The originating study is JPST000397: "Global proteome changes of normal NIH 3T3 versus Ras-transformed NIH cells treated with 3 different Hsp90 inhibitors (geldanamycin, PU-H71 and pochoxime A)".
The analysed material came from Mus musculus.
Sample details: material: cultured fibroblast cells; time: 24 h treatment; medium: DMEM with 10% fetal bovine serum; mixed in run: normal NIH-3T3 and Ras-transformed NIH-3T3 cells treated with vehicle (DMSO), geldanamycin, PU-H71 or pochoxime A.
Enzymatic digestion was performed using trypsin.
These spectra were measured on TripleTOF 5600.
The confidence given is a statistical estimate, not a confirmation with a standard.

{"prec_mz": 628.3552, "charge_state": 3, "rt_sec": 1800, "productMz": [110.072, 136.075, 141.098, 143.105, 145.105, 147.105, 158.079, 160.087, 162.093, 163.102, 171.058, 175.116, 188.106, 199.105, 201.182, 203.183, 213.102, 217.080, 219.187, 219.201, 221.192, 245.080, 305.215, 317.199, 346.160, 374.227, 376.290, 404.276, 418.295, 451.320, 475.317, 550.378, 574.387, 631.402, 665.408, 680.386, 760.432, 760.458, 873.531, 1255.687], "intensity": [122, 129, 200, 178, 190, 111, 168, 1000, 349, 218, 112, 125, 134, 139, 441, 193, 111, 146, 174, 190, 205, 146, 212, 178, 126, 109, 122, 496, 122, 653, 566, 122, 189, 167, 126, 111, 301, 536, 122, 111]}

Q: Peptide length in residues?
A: Its length is 12 residues.

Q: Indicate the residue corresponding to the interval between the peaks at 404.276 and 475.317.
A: The gap equals 71.041 and corresponds to alanine (A), which has a residue mass of 71.037.

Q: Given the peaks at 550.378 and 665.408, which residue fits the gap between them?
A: The difference is 115.030, which corresponds to aspartate (D), residue mass 115.027.

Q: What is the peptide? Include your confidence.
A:
1. [iTRAQ8plex]-VAVGELTDEDVK[iTRAQ8plex] (99%)

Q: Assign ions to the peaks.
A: 376.29 = a1, 404.28 = b1, 451.32 = y1, 475.32 = b2, 550.38 = y2, 574.39 = b3, 631.40 = b4, 665.41 = y3, 760.46 = b5, 873.53 = b6

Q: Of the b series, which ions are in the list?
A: b1, b2, b3, b4, b5 and b6.

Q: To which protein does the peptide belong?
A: DNA replication licensing factor MCM2 (Mcm2, P97310), residues 451 to 462.

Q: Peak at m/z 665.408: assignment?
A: m/z 665.408: y3, the last 3 residues (DVK), charge 1+.

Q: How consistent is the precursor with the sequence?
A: Calculated m/z: 628.3576; error: -3.8 ppm.